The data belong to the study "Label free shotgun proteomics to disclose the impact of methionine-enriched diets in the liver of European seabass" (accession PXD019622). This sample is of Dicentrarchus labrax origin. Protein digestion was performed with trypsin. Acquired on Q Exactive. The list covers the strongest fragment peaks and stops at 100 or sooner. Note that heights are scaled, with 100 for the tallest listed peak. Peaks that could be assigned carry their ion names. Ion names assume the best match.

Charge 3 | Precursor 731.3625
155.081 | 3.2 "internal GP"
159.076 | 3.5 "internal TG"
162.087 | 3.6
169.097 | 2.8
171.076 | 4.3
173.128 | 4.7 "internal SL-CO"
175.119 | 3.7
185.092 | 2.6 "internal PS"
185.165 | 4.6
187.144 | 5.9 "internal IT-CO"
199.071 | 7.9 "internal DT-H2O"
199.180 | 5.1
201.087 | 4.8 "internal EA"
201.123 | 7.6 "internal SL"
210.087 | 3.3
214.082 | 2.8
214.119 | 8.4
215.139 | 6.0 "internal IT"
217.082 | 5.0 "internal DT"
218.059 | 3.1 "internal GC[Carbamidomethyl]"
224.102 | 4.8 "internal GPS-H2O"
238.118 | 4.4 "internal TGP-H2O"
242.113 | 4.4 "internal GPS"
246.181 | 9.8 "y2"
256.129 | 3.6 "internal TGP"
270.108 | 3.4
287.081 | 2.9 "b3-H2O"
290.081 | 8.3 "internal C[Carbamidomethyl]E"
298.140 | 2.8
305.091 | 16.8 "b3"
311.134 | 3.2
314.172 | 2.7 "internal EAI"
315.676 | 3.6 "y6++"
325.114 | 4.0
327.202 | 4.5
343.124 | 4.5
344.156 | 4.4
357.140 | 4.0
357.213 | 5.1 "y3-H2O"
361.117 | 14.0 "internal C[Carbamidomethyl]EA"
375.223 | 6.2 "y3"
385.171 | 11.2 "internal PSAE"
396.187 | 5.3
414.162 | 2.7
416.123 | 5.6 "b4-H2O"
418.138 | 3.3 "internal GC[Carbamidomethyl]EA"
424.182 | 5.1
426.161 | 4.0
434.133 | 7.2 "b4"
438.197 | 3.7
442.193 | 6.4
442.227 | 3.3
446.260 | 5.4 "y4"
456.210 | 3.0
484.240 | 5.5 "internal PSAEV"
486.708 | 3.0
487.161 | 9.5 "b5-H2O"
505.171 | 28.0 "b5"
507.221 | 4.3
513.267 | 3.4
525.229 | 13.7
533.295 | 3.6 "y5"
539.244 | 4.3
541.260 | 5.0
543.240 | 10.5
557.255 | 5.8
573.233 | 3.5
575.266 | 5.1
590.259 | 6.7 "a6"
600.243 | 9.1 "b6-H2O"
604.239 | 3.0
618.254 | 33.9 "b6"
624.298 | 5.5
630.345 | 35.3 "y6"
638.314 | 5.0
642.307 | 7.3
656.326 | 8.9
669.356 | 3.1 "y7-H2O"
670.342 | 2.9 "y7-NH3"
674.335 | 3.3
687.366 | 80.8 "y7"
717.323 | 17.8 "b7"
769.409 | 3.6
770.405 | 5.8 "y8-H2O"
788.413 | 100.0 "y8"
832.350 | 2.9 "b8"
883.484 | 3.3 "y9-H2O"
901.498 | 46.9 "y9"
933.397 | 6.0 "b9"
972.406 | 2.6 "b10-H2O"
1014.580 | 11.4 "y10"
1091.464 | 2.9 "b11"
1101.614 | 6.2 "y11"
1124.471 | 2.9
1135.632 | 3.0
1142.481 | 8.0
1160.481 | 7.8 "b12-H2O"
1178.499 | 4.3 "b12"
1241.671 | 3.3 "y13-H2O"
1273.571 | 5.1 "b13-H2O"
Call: SGC[Carbamidomethyl]EAIVDTGTSLITGPSAEVK
ID confidence: 99%
PTMs: carbamidomethylation on C3
Chemical formula: C91H154N24O36S
Monoisotopic mass: 2191.0678 Da
Protein match: Cathepsin D (ctsd, A0A8C4I4Q0)
Taxon: Dicentrarchus labrax
Order not fixed by the main ion series: S1-C3, G10-T11, V21-K22